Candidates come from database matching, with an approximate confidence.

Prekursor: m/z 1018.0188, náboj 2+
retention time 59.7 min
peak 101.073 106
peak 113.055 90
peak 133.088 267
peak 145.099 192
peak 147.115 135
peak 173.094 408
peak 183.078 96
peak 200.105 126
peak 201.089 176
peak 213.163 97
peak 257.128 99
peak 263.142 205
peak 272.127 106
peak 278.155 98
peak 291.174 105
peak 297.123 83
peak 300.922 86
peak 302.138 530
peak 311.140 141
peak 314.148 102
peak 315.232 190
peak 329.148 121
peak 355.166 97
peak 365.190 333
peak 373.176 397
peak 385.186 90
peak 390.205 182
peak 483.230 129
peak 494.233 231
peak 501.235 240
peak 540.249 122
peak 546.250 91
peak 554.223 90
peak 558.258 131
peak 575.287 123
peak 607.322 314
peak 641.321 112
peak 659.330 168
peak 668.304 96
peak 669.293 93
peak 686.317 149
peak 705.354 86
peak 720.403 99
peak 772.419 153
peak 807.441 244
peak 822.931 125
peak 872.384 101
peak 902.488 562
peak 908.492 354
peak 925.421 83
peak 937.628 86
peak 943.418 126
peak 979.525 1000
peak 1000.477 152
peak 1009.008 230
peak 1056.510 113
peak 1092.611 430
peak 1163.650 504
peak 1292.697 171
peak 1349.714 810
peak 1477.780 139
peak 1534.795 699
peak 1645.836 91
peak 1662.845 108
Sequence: TAEAQGQGEAIATSILESMK [very strong, 99%]
Modified residues: none | Chemical formula: C84H143N23O33S | Calculated mass: 2033.9939 Da | Precursor error: +14.3 ppm | Explained intensity: 78% | Cleavages seen: 18 of 19 | Neutral mass: 2034.023 Da
Assigned peaks: imm(Q) 101.073 | a2 145.099 | y1 147.115 | b2 173.094 | int. AE-H2O 183.078 | int. AQ 200.105 | int. AE 201.089 | int. AQG 257.128 | int. AEA 272.127 | y2 278.155 | b3 302.138 | int. EAQ-H2O 311.140 | int. QGQ 314.148 | int. EAQ 329.148 | b4-H2O 355.166 | y3 365.190 | b4 373.176 | int. AQGQ 385.186 | b5-H2O 483.230 | y4 494.233 | b5 501.235 | b6-H2O 540.249 | b6 558.258 | y5 607.322 | b7-H2O 668.304 | b7-NH3 669.293 | b7 686.317 | y6 720.403 | y7 807.441 | y16-H2O(2+) 822.931 | b9 872.384 | y8 908.492 | b10-H2O 925.421 | b10 943.418 | y9 979.525 | prec-H2O(2+) 1009.008 | b11 1056.510 | y10 1092.611 | y11 1163.650 | y12 1292.697 | y13 1349.714 | y14 1477.780 | y15 1534.795 | y16-NH3 1645.836 | y16 1662.845

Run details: Experimental condition: material: bacterial cells; medium: meat simulation medium; time: exponential growth phase. Digestion was done with trypsin. Spectra were acquired by HCD fragmentation; the instrument was Q Exactive HF-X.